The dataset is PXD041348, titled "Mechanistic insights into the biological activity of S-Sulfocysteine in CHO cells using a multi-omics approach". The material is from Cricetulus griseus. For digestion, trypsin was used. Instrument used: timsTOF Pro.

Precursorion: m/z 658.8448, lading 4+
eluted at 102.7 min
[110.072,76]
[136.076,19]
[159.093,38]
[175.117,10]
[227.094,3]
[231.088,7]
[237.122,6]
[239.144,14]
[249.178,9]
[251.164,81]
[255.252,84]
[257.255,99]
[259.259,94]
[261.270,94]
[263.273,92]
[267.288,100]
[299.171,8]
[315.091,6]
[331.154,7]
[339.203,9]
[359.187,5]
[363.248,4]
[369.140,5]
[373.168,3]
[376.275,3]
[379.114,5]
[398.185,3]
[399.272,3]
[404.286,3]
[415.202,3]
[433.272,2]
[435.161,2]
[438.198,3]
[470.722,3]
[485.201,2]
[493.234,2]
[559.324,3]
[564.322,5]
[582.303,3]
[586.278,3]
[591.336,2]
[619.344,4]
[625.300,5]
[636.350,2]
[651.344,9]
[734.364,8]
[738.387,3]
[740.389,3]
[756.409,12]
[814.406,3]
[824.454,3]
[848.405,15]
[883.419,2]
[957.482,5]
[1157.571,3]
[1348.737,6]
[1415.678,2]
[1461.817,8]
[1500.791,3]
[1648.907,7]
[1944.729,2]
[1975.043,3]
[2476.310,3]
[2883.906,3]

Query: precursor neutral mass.
Computed: 2631.350 Da. Method: (m/z − 1.00728) × 4.

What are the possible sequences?
(tmtpro)-QGEDNHWIC(cam)K(tmtpro)PWNLAR
Probability: 99%

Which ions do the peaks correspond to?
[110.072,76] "immonium H"
[136.076,19] "?"
[159.093,38] "immonium W"
[175.117,10] "y(1)"
[227.094,3] "?"
[231.088,7] "?"
[237.122,6] "?"
[239.144,14] "?"
[249.178,9] "?"
[251.164,81] "?"
[255.252,84] "?"
[257.255,99] "?"
[259.259,94] "?"
[261.270,94] "?"
[263.273,92] "?"
[267.288,100] "?"
[299.171,8] "?"
[315.091,6] "?"
[331.154,7] "?"
[339.203,9] "?"
[359.187,5] "?"
[363.248,4] "?"
[369.140,5] "?"
[373.168,3] "?"
[376.275,3] "?"
[379.114,5] "?"
[398.185,3] "?"
[399.272,3] "?"
[404.286,3] "?"
[415.202,3] "?"
[433.272,2] "b(1)"
[435.161,2] "?"
[438.198,3] "?"
[470.722,3] "?"
[485.201,2] "?"
[493.234,2] "b(6)++"
[559.324,3] "?"
[564.322,5] "?"
[582.303,3] "?"
[586.278,3] "b(7)++"
[591.336,2] "a(3)"
[619.344,4] "b(3)"
[625.300,5] "?"
[636.350,2] "?"
[651.344,9] "?"
[734.364,8] "b(4)"
[738.387,3] "?"
[740.389,3] "?"
[756.409,12] "y(6)"
[814.406,3] "?"
[824.454,3] "y(10)++"
[848.405,15] "b(5)"
[883.419,2] "?"
[957.482,5] "?"
[1157.571,3] "?"
[1348.737,6] "y(8)"
[1415.678,2] "?"
[1461.817,8] "y(9)"
[1500.791,3] "?"
[1648.907,7] "?"
[1944.729,2] "?"
[1975.043,3] "?"
[2476.310,3] "?"
[2883.906,3] "?"

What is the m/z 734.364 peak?
The annotation at m/z 734.364 is b(4), which stands for the first 4 residues (QGED), charge 1+.